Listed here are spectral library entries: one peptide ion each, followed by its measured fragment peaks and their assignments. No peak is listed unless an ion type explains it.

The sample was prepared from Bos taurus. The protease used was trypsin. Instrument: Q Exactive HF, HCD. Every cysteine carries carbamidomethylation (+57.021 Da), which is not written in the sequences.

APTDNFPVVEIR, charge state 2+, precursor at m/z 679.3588
712.438/100% y6, 242.150/21% a3, 1189.626/21% y10, 643.841/20% y11 2+
288.204/20% y2, 169.097/19% b2, 859.502/18% y7, 973.551/13% y8
Confidence in the match: confident

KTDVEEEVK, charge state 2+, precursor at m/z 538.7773
948.449/100% y8, 847.409/45% y7, 530.263/44% precursor-NH3 2+, 147.113/42% y1
246.182/39% y2, 831.372/27% b7, 931.449/23% b8 M+1, 930.443/23% b8
529.768/21% precursor-H2O 2+
Confidence in the match: confident